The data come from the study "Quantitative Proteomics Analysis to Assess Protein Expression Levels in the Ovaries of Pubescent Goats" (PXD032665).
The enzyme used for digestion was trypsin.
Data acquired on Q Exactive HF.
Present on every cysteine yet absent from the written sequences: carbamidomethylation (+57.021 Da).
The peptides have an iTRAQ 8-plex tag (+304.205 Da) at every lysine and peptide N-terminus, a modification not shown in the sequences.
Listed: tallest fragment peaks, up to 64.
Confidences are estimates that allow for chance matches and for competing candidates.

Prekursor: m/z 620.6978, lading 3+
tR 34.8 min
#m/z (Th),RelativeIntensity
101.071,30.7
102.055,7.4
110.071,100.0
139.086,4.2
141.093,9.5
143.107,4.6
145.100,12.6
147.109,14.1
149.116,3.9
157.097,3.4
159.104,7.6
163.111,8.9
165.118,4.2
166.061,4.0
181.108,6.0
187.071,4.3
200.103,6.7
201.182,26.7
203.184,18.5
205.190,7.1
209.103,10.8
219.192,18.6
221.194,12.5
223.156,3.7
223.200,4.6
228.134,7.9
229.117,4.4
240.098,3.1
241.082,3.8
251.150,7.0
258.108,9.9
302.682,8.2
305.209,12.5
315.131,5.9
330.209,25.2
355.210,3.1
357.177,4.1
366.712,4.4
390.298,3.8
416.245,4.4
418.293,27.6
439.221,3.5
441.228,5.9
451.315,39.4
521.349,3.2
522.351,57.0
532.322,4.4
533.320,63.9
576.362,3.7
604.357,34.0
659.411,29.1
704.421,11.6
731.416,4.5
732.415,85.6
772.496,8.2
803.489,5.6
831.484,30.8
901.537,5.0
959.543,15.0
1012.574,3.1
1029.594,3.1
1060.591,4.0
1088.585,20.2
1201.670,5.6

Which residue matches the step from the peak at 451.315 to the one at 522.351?
Spacing 71.036 -> alanine (A), residue mass 71.037.

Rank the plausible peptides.
LDAQVQELHAK
Confidence in the match: near certain

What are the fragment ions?
| m/z | ion |
|---|---|
| 101.071 | imm. Q |
| 102.055 | imm. E |
| 110.071 | imm. H |
| 181.108 | int(HA-CO) |
| 187.071 | int(DA) |
| 200.103 | int(AQ) |
| 209.103 | int(HA) |
| 223.156 | int(LH-CO) |
| 228.134 | int(QV) |
| 240.098 | int(QE-H2O) |
| 251.150 | int(LH) |
| 258.108 | int(QE) |
| 305.209 | whole tag |
| 315.131 | int(DAQ) |
| 330.209 | y3++ |
| 357.177 | int(VQE) |
| 390.298 | a1 |
| 418.293 | b1 |
| 451.315 | y1 |
| 522.351 | y2 |
| 533.320 | b2 |
| 576.362 | a3 |
| 604.357 | b3 |
| 659.411 | y3 |
| 704.421 | a4 |
| 732.415 | b4 |
| 772.496 | y4 |
| 803.489 | a5 |
| 831.484 | b5 |
| 901.537 | y5 |
| 959.543 | b6 |
| 1012.574 | y6-NH3 |
| 1029.594 | y6 |
| 1060.591 | a7 |
| 1088.585 | b7 |
| 1201.670 | b8 |

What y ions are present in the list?
y1, y2, y3, y4, y5 and y6.

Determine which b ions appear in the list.
b1, b2, b3, b4, b5, b6, b7 and b8.